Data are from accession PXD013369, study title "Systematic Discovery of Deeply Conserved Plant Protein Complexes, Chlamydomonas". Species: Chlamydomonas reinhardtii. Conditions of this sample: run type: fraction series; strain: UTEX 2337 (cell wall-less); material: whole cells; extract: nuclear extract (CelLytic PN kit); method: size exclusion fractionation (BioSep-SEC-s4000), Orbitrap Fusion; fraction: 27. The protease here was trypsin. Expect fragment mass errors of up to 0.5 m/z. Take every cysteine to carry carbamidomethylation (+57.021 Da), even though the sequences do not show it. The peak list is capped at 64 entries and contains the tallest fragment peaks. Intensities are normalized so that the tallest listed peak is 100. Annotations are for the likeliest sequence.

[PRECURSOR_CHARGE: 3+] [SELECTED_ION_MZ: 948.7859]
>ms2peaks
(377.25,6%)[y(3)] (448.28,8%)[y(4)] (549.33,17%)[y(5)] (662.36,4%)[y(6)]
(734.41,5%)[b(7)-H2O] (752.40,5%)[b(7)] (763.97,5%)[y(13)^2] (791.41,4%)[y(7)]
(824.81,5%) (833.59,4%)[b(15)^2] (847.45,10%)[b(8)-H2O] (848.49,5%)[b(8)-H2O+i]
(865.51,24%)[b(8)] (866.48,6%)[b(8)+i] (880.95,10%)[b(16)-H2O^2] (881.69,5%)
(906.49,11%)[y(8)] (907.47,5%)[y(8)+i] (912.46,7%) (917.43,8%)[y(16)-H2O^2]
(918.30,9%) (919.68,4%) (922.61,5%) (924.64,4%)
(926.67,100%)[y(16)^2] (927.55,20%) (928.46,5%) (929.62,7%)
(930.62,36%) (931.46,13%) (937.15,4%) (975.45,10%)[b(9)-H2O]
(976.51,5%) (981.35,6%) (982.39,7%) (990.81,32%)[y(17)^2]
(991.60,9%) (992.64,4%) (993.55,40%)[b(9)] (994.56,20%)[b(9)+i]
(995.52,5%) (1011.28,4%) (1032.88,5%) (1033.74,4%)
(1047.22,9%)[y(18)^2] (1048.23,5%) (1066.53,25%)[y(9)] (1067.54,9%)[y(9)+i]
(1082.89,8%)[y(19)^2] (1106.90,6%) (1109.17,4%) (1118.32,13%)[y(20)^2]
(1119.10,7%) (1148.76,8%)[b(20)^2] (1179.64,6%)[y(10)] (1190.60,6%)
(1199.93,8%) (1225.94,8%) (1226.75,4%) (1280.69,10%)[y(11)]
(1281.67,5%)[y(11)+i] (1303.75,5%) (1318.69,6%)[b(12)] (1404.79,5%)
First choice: YMDTVAALQPDLFVTLCDEITADSR
How sure: firm
Chemical formula: C123H194N30O43S2 | Theoretical neutral mass: 2843.3357 Da | Precursor mass error: +0.0 ppm | Intensity explained: 66% | Protein match: Queuine tRNA-ribosyltransferase accessory subunit 2 (CHLRE_10g451000v5, A0A2K3DB64) | Position in protein: 134-158 | Order not shown by the fragments: Y1-V5, P10-L12, F13-V14, D23-R25